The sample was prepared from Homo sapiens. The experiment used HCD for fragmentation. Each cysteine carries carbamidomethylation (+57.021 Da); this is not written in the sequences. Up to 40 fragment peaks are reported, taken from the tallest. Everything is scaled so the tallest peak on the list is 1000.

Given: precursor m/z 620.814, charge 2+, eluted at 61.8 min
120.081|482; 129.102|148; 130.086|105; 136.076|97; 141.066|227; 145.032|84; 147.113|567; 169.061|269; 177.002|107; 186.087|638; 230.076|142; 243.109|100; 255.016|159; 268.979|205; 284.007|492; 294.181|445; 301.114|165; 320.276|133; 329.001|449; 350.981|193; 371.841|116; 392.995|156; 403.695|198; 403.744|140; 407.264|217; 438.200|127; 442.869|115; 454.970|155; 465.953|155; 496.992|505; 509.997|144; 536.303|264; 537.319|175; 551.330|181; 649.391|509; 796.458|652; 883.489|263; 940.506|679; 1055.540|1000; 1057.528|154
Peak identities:
1055.540 → y9
940.506 → y8
796.458 → y6
186.087 → b2
147.113 → y1
649.391 → y5
120.081 → imm(F)
294.181 → y2
169.061 → b2-NH3
536.303 → y4
883.489 → y7
407.264 → y3
301.114 → b3
129.102 → y1-H2O
230.076 → ND internal
130.086 → y1-NH3
Peptide candidates:
  ANDGSFLELFK (confident)
Intensity explained: 59%
Organism: Homo sapiens